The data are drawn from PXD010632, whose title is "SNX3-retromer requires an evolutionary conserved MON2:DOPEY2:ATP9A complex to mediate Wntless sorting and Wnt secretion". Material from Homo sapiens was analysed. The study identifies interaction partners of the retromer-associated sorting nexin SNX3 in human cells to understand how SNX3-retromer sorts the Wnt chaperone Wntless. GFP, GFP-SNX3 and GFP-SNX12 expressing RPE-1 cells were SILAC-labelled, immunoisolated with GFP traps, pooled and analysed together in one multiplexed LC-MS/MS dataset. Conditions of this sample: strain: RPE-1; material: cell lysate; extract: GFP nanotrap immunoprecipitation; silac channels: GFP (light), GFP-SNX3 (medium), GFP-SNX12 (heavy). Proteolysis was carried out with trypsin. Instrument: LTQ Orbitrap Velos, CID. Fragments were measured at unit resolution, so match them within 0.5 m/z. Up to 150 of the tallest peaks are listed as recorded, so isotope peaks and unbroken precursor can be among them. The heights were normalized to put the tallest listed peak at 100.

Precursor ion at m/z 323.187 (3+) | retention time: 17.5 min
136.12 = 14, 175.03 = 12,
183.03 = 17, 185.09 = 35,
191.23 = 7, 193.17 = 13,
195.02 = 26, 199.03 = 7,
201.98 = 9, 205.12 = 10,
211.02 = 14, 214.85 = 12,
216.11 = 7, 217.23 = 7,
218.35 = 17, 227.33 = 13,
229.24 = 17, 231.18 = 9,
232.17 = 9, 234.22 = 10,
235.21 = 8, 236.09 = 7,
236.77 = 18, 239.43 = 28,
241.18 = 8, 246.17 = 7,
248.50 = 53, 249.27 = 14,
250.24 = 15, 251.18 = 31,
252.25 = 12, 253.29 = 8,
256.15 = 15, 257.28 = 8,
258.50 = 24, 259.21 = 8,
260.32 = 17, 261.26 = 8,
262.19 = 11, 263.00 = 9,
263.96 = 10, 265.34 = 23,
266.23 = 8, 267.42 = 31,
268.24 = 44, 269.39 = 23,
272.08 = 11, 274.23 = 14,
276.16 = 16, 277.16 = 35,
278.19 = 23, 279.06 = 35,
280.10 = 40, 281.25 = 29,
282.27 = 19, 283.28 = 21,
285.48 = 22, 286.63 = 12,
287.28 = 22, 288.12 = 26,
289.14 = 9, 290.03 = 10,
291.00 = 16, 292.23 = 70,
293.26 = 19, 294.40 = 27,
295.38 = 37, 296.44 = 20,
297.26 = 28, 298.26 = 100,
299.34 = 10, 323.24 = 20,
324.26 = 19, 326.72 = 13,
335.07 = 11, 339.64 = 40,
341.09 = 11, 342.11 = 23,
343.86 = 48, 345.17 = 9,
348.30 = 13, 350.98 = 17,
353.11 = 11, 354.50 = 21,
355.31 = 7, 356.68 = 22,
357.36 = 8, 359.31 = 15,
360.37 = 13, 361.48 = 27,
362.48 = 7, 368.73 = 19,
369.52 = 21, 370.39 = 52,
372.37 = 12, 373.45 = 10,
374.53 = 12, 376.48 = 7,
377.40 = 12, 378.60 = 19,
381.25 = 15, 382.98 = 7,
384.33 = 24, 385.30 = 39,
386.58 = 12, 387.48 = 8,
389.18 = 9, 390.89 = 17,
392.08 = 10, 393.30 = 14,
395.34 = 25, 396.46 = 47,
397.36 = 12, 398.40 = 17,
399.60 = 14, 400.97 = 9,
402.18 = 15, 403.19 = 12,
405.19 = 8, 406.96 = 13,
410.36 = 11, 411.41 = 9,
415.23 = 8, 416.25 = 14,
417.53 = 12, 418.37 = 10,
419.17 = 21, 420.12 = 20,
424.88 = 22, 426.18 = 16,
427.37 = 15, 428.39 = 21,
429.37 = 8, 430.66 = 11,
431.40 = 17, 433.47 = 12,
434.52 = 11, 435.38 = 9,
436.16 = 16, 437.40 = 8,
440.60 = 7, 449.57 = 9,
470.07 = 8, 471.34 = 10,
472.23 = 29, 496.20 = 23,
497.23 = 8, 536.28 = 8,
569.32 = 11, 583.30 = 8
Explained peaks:
185.09: y1
191.23: b3++
248.50: b4++
268.24: b2
292.23: b5++
298.26: y2
381.25: b3
385.30: y3
583.30: b5
First choice: TR[+10.0083]LDSSIR[+10.0083] [0.99]
Modifications: a heavy SILAC label on R2 and a heavy SILAC label on R8
Backbone bonds with an ion: 6 of 7
Protein: Ras GTPase-activating-like protein IQGAP1 (IQGAP1, P46940)
Protein's organism: Homo sapiens
Measured neutral mass: 966.539 Da
Order not shown by the fragments: T1-R2